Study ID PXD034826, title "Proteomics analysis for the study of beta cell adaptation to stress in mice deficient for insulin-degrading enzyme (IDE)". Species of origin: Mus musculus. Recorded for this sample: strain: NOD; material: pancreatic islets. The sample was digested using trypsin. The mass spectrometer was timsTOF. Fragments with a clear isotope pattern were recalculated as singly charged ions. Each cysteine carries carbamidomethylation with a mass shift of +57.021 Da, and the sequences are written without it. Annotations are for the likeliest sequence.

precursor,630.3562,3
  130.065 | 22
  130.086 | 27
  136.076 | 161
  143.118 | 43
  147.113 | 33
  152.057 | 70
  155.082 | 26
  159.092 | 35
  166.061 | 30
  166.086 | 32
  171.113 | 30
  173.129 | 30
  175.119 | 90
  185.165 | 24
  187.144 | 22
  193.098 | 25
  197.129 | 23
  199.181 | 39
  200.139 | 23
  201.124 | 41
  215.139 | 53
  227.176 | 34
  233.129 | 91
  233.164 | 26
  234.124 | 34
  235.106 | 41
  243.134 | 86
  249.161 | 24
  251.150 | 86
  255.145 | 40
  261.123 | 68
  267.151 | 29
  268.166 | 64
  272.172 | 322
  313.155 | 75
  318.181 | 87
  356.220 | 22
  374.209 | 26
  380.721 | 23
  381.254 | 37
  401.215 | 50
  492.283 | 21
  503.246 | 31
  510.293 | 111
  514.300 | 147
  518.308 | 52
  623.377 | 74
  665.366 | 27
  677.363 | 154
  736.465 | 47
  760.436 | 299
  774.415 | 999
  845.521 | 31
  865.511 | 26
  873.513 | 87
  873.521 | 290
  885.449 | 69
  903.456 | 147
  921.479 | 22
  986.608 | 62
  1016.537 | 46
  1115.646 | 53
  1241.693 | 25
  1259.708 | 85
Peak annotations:
175.119,y1 +R
272.172,y2 +P
401.215,y3 +E
514.300,y4 +L
677.363,y5 +Y
774.415,y6 +P
903.456,y7 +E
1016.537,y8 +L
251.150,b2 +LH
518.308,b5 +PGL
760.436,b7 +LE
380.721,b7²⁺
873.521,b8 +L
986.608,b9 +L
1115.646,b10 +E
255.145,y2-NH3
885.449,y7-H2O
845.521,a8
143.118,int GL-CO
155.082,int PG
171.113,int GL
199.181,int LL-CO
215.139,int LE-CO
227.176,int LL
233.129,int PY-CO
243.134,int LE
261.123,int PY
268.166,int PGL
356.220,int LLE
374.209,int PYL
510.293,int PGLLE
623.377,int PGLLEL
136.076,imm Y
What it could be:
* LHPGLLELLEPYLEPR (confidence 99%)
Modified residues: none
Explained intensity: 77%
Cleavages seen: 11 of 15
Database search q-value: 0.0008
From protein: Torsin-3A (Tor3a, Q9ER38)
Location: 228-243
Measured neutral mass: 1888.047 Da
Order not shown by the fragments: L1-H2, P3-L5, L6-E7